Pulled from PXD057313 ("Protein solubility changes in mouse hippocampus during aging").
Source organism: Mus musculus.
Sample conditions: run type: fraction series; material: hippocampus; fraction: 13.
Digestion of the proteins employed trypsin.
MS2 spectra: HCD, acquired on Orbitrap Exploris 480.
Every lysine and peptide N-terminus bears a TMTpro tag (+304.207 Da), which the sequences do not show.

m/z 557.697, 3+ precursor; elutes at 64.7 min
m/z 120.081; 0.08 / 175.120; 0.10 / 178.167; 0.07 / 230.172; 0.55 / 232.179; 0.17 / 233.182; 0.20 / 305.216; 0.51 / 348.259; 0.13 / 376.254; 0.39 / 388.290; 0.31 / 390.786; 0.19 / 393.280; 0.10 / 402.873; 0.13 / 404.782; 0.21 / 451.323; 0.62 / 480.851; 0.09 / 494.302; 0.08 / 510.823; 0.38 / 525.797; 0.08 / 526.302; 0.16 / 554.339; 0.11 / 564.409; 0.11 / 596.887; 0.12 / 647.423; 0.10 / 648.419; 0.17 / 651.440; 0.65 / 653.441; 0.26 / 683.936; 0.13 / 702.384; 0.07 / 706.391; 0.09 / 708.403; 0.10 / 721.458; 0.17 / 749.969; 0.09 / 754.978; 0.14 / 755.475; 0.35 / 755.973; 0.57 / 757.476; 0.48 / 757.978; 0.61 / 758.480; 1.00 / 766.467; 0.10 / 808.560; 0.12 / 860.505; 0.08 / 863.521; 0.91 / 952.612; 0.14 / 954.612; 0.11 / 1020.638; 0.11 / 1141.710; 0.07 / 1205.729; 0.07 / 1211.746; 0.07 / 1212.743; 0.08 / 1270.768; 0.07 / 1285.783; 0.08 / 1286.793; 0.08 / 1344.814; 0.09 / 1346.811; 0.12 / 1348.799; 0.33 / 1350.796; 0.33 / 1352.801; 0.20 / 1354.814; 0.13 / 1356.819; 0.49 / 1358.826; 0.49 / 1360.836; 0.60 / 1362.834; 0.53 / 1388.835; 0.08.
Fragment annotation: 305.216 tag ion, 348.259 a1, 376.254 b1, 404.782 b2^2, 451.323 y1, 510.823 b4^2, 554.339 b5^2, 564.409 y2, 648.419 y6^2, 651.440 y3, 766.467 y4, 808.560 b2, 863.521 y5, 1020.638 b4
Candidate: AKPDSLK
Posterior probability: 0.99
PTMs: only the fixed ones; Elemental formula: C57[13C]21H134N12[15N]6O20; Calculated monoisotopic mass: 1670.0548 Da; Share of listed intensity explained: 30%; Bond coverage: 6 of 6; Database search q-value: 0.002; Species: Mus musculus; Neutral mass: 1670.069 Da